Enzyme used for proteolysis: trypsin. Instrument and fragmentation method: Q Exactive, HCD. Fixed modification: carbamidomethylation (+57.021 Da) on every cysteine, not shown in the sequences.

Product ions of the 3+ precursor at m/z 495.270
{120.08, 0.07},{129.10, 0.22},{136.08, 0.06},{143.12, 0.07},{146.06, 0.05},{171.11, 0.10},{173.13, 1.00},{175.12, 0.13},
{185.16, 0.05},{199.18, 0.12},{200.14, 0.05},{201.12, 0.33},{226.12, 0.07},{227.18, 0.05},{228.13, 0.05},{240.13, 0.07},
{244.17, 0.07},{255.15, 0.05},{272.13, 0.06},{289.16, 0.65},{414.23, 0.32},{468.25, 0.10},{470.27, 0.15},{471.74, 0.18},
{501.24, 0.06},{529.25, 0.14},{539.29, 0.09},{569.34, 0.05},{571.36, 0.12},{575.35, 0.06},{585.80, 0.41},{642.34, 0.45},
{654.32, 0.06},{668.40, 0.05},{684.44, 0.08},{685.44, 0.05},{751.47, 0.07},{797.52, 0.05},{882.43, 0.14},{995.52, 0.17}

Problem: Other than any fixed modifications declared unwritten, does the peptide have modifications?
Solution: No, none to report.

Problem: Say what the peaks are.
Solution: 143.12 GI-CO internal | 171.11 GI internal | 173.13 a2 | 175.12 y1 | 199.18 LI-CO internal | 201.12 b2 | 227.18 LI internal | 272.13 y2-NH3 | 289.16 y2 | 414.23 y7++ | 471.74 y8++ | 501.24 y4 | 529.25 y9++ | 585.80 y10++ | 642.34 y11++

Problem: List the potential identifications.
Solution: SLILDDGIRPDNR, probability 99%